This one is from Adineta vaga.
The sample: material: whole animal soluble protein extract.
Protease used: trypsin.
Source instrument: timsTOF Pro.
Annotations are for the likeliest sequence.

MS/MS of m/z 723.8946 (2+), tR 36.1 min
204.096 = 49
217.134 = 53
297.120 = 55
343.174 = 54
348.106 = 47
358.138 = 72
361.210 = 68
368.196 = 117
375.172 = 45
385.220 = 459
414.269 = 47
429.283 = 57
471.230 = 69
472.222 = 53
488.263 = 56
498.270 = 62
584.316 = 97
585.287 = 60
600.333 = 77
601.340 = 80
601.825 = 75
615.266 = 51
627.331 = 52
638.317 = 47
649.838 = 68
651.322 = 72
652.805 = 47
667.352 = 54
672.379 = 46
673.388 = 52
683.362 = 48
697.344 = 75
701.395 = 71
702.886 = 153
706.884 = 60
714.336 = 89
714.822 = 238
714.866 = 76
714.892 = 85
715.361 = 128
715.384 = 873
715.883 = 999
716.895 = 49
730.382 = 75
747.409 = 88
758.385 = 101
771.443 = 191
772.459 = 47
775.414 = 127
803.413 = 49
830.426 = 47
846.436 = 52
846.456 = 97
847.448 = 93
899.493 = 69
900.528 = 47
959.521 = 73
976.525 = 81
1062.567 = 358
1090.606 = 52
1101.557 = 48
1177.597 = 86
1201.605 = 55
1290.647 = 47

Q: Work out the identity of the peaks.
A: 488.263 y4, 601.340 y5, 672.379 y6, 771.443 y7, 899.493 y8, 1062.567 y9, 1177.597 y10, 385.220 b3, 775.414 b6, 846.456 b7, 959.521 b8, 343.174 y3-NH3, 471.230 y4-NH3, 584.316 y5-NH3, 368.196 b3-NH3, 758.385 b6-NH3, 747.409 a6, 714.892 precursor-H2O²⁺, 715.384 precursor-NH3²⁺, 715.883 precursor-NH3²⁺ isotope

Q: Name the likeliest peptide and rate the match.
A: RLDYQVALQNAR
Confidence: 0.99
Alternatives: -

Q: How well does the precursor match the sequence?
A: Error in ppm: +0.5 (calculated m/z 723.8942).

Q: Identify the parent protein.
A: ATP synthase subunit b (EDS130_LOCUS16244, A0A814IR08, Adineta ricciae), residues 244 to 255; it is shared, with other genes numbering 15.